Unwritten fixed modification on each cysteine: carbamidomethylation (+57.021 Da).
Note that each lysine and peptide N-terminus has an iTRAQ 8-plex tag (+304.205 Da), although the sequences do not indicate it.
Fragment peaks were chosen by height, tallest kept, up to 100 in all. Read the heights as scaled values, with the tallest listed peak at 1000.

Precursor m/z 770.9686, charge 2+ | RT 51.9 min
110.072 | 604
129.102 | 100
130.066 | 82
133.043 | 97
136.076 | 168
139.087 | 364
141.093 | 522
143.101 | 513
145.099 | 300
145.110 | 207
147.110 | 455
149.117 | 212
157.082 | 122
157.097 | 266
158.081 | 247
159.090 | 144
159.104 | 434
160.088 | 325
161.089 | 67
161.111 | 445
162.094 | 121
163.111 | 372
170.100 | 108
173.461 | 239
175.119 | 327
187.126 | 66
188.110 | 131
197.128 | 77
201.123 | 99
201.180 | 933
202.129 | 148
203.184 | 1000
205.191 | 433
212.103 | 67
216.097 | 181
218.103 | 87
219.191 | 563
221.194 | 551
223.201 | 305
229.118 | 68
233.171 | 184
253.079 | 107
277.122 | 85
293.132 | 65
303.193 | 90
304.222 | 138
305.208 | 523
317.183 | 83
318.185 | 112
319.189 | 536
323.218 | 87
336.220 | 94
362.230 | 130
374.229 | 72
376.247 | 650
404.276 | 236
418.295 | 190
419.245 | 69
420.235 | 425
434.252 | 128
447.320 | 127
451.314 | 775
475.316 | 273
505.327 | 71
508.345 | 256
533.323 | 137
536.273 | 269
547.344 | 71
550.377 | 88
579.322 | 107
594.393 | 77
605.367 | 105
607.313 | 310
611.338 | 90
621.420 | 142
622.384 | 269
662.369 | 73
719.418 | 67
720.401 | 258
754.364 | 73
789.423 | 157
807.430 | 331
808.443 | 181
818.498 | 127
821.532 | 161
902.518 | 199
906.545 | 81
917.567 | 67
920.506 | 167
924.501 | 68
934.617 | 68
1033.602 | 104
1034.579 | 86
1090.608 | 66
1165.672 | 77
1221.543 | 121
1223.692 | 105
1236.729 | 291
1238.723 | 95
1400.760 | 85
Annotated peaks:
y1 +K	451.314
y2 +G	508.345
y3 +L	621.420
y5 +SI	821.532
y6 +I	934.617
y8 +CA	1165.672
b1 +A	376.247
b2 +C	536.273
b3 +A	607.313
b4 +I	720.401
b5 +S	807.430
b6 +I	920.506
b7 +L	1033.602
b8 +G	1090.608
b5-H2O	789.423
b6-H2O	902.518
a3	579.322
imm C(cam)	133.043
whole tag	305.208
ID: ACAISILGK
Probability correct: 0.99
Alternative assignments: nothing close
Elemental formula: C54[13C]14H121N17[15N]2O18S
Calculated monoisotopic mass: 1539.9268 Da
Share of listed intensity explained: 22%
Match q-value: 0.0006
Termini: one end was not made by the enzyme
Order taken from the database: none

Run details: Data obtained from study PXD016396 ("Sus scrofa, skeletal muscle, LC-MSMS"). In terms of species, the sample is from Sus scrofa domesticus. Recorded for this sample: run type: fraction series; strain: Duroc x Landrace x Large White crossbred; material: longissimus dorsi skeletal muscle; multiplexed diets: control (1.31% lysine), lysine deficiency (0.83% lysine), lysine rescue, pooled reference; fraction: 8. The protease here was trypsin. Fragment spectra were generated by HCD and measured on Orbitrap Fusion.